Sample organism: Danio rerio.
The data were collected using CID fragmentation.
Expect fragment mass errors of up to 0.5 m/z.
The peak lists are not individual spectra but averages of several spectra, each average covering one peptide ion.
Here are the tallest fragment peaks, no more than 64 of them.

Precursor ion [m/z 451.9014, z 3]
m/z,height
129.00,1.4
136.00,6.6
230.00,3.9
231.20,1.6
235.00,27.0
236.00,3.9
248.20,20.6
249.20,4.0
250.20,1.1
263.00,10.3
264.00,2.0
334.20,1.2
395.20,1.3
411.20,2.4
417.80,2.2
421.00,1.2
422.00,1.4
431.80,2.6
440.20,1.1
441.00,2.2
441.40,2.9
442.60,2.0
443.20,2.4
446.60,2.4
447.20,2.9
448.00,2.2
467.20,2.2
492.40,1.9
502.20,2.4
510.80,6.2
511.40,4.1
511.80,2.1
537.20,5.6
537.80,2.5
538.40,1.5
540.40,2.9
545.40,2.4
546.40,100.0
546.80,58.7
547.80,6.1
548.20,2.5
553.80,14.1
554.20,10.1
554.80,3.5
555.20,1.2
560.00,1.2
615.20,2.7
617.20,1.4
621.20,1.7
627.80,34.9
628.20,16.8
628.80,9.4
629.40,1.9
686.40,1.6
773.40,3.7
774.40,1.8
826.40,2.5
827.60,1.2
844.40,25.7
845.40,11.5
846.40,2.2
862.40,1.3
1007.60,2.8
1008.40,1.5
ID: VYASALKEEDTK
Confidence in the match: 99%
Modifications: none
Calculated mass: 1352.6824 Da
Explained intensity: 53%
Order not shown by the fragments: A5-D10, T11-K12
Peaks accounted for: 136.00 is Y immonium, 235.00 is a2, 248.20 is y2, 263.00 is b2, 467.20 is y8++, 510.80 is y9++, 546.40 is y10++, 553.80 is b10++, 627.80 is y11++, 844.40 is b8-H2O or y7-H2O